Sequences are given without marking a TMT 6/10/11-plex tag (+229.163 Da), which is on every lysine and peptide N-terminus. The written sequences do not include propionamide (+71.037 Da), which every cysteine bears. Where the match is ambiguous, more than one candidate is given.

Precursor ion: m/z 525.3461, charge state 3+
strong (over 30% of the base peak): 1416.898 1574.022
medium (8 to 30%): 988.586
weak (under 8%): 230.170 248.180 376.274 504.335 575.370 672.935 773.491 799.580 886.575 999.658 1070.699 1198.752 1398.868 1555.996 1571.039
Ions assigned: y1 = 376.274, y2 = 504.335, y3 = 575.370, b3 = 773.491, b4 = 886.575, b5 = 999.658, b6 = 1070.699, b7 = 1198.752, parent = 1574.022, tag ion = 230.170
Best candidate: GKELLAQK (0.90)
Modifications: only the fixed ones; Elemental formula: C63[13C]12H131N14[15N]3O18; Precursor error: -0.4 ppm; Explained intensity: 65%; Cleavages seen: 5 of 7; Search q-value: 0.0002; Taxon: Mus musculus; Observed mass: 1573.016 Da; Order taken from the database: G1-E3

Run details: Organism(s): Mus musculus. Proteins were digested with trypsin. Mass spectrometer used: LTQ Orbitrap Velos. Where isotope peaks gave a fragment's charge, it was converted to its singly charged m/z.